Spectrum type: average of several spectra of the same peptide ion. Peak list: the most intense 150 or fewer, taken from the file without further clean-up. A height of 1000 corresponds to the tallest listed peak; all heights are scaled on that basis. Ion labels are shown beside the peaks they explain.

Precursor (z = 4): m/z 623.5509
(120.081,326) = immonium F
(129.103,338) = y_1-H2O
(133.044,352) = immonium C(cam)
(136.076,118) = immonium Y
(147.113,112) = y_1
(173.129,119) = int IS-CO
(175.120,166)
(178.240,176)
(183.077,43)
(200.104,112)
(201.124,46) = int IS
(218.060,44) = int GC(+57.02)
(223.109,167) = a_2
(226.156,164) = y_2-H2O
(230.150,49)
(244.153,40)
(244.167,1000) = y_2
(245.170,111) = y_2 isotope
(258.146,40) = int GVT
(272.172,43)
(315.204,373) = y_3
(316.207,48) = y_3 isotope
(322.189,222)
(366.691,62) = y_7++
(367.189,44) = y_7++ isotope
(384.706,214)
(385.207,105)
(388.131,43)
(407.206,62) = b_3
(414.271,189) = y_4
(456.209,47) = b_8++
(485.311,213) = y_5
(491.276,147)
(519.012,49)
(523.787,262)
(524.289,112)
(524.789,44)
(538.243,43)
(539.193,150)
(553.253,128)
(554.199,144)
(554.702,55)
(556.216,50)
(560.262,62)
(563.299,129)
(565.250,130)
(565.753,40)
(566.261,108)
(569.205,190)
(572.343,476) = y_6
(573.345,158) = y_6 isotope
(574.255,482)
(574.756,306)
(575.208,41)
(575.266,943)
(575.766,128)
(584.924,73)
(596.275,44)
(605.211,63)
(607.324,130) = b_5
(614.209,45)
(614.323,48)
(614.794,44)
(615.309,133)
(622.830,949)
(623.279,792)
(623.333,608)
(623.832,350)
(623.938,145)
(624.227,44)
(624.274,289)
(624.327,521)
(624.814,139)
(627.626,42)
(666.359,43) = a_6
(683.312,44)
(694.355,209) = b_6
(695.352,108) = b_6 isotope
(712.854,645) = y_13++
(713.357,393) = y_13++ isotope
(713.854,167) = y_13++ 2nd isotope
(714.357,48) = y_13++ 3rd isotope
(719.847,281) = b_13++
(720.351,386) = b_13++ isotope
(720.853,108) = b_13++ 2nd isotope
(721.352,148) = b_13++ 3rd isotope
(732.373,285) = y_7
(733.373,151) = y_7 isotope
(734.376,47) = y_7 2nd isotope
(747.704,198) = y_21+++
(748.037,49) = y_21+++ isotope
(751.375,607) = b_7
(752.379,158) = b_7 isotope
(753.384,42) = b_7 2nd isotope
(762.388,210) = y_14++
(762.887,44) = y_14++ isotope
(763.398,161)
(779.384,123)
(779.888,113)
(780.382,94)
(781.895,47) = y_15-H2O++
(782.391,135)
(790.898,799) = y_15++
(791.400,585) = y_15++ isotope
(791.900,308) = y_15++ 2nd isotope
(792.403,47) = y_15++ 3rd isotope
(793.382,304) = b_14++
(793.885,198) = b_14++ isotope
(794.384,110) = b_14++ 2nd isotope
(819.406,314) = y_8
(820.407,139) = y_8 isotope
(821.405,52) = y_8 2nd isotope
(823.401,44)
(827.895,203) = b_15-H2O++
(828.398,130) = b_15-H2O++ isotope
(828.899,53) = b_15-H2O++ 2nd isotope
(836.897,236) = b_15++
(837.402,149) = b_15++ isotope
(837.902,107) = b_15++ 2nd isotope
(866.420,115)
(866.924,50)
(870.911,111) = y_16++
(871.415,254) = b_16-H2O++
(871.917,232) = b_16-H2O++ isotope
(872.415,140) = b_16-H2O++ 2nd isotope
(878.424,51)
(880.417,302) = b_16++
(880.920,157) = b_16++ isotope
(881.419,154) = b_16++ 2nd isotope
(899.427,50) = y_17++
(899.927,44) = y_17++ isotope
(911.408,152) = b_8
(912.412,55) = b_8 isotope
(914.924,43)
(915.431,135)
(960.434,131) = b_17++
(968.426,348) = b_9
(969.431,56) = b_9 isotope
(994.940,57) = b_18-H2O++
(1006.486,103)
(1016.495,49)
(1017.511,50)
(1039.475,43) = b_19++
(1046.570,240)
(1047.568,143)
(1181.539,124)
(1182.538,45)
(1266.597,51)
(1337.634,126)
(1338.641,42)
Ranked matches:
- SYRISSGC(+57.02)GVTRNFSSC(+57.02)SAVAPK	0.99
Theoretical neutral mass: 2490.1744 Da
Organism: Homo sapiens
Order taken from the database: S1-Y2, I4-S5, T11-N13

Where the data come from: The sample is from Homo sapiens. Fragmentation type: HCD.